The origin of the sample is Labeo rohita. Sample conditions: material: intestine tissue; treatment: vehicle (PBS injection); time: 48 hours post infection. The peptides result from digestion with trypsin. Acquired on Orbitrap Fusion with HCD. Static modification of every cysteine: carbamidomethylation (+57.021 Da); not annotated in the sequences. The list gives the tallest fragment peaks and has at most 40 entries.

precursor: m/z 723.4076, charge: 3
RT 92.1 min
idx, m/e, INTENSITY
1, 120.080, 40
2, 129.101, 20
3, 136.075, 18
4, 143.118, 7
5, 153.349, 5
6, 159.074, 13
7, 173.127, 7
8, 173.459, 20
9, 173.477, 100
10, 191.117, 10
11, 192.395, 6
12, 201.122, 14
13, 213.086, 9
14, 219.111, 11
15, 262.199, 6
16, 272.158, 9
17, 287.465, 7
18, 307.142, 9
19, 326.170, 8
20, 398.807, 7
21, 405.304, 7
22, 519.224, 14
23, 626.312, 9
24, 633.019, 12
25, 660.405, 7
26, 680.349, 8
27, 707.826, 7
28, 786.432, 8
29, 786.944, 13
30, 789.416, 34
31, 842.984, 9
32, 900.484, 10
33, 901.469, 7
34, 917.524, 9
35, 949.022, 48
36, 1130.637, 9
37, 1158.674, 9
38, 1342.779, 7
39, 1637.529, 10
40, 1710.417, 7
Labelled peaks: 789.416 -> y7, 917.524 -> y8, 1158.674 -> y10, 1342.779 -> y12, 786.432 -> y14++, 842.984 -> y15++, 949.022 -> y17++, 633.019 -> y17+++, 159.074 -> b2, 272.158 -> b3, 900.484 -> y8-NH3, 680.349 -> b7-H2O, 326.170 -> int. LPD, 626.312 -> int. PDLTQA, 120.080 -> immonium F
Possible identities:
* SALPDLTQAIQLKPDFLAAR (fairly high, 90%)
Formula: C98H162N26O29
Calculated mass: 2167.2001 Da
Precursor error: +0.4 ppm
Matched intensity: 41%
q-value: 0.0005
Precursor neutral mass: 2167.201 Da
Residues whose order the peaks leave open: S1-A2, P4-D5, T7-Q8, A9-I10, Q11-L12, P14-R20